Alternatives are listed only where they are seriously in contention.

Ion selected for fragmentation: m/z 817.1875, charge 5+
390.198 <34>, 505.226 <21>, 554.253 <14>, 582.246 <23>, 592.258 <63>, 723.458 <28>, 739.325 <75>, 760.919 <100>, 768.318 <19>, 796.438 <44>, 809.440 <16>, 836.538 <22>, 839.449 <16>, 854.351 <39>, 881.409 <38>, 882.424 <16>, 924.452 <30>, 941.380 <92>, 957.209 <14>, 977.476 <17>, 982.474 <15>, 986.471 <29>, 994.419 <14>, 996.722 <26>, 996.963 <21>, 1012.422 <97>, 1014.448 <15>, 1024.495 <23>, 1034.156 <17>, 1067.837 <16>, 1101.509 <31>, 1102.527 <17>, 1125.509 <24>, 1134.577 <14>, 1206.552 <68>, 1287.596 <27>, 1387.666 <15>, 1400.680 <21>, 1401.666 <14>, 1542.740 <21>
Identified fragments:
- 390.198: y4
- 505.226: y5
- 592.258: y6
- 739.325: y7
- 854.351: y8
- 941.380: y9
- 1012.422: y10
- 1125.509: y11
- 1206.552: y22(2+)
- 1034.156: y28(3+)
- 1067.837: y29(3+)
- 582.246: b5
- 768.318: b6
- 881.409: b7
- 924.452: b24(3+)
- 986.471: b25(3+)
- 994.419: y10-H2O
- 554.253: y11-H2O(2+)
Assignment: VC[Carbamidomethyl]ANHWITTTMNLKPLSGSDRAWMWLASDFSDGDAK (90%)
Modifications: carbamidomethylation on C2 | Chemical formula: C179H269N49O55S3 | Observed mass: 4080.901 Da | Order taken from the database: V1-H5, T9-K14, P15-M24, G33-K36

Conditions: The sample is from Homo sapiens. The sample: strain: U2OS; treatment: hydroxyurea; time: 24 h; extract: His10-SUMO-2 conjugate purification (denaturing). Protease for the digest: trypsin. MS2 fragmentation method: HCD.